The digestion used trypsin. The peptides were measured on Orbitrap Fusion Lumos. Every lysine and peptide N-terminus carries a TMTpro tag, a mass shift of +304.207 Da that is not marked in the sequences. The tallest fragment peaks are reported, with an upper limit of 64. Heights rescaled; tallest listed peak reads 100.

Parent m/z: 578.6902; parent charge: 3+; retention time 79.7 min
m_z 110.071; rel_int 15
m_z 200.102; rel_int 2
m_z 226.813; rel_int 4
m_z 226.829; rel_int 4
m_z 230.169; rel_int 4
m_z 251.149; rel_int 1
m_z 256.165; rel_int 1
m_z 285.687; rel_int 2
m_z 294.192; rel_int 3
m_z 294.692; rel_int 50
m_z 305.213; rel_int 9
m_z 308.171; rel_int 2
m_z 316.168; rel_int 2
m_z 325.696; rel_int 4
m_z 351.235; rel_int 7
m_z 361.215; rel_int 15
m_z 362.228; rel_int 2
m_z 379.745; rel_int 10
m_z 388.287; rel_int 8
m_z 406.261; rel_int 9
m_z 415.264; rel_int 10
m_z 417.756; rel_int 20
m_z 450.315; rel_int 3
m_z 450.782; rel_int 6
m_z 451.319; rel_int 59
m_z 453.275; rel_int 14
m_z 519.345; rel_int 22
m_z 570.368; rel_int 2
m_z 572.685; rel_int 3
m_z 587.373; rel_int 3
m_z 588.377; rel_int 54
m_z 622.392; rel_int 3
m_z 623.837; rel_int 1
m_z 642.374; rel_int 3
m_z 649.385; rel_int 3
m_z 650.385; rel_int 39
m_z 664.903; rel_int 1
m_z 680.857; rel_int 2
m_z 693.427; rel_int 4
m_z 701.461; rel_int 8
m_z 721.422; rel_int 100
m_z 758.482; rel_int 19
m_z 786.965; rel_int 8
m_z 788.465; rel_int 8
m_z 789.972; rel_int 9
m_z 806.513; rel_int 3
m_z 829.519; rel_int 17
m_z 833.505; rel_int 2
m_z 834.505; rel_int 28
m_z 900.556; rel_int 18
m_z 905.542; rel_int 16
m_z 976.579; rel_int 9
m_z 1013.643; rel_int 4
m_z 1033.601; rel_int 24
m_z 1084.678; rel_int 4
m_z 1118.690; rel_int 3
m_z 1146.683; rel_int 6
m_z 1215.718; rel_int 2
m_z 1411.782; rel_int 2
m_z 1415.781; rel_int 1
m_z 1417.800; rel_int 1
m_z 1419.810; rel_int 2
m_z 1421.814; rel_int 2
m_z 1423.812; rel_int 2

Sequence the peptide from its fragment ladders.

The precursor at m/z 578.6902, charge 3+, has a neutral mass of 1733.049 Da.

y ladder, read from the C-terminal end, beginning with water plus a proton (19.018):
y1 451.319: +432.301 = K(+304.21)
y2 588.377: +137.058 = H
y3 701.461: +113.084 = L/I
y4 758.482: +57.021 = G
y5 829.519: +71.037 = A
y6 900.556: +71.037 = A
y7 1013.643: +113.087 = L/I
y8 1084.678: +71.035 = A
y9 1215.718: +131.040 = M
From the end of the y ladder to the whole peptide (MH+): 518.34 = a gap consistent with L/I + T, after taking off the terminal +304.21

b series (read from the N-terminus; start 1.007, a proton):
b1 406.261: +405.254 = T with the terminal +304.21
b2 519.345: +113.084 = L/I
b3 650.385: +131.040 = M
b4 721.422: +71.037 = A
b5 834.505: +113.083 = L/I
b6 905.542: +71.037 = A
b7 976.579: +71.037 = A
b8 1033.601: +57.022 = G
b9 1146.683: +113.082 = L/I
Gap between the last b ion and the whole peptide (MH+, less water): 569.36 = a gap consistent with H + K(+304.21)

With a calculated mass of 1733.052 Da, TLMAIAAGLHK is the matched peptide. The mass differences alone cannot distinguish L from I.

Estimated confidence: very strong
Annotated peaks: immonium H = 110.071, internal-AAG = 200.102, internal-LH = 251.149, internal-AIA = 256.165, y2^2 = 294.692, intact tag = 305.213, internal-GLH = 308.171, internal-LMA = 316.168, y3^2 = 351.235, y8^3 = 362.228, y4^2 = 379.745, b1 = 406.261, y5^2 = 415.264, y6^2 = 450.782, y1 = 451.319, b2 = 519.345, y2-H2O = 570.368, prec-H2O^3 = 572.685, y2 = 588.377, a3 = 622.392, b10^2 = 642.374, b3 = 650.385, y10^2 = 664.903, a4 = 693.427, y3 = 701.461, b4 = 721.422, y4 = 758.482, a5 = 806.513, y5 = 829.519, b5 = 834.505, y6 = 900.556, b6 = 905.542, b7 = 976.579, y7 = 1013.643, b8 = 1033.601, y8 = 1084.678, a9 = 1118.690, b9 = 1146.683, y9 = 1215.718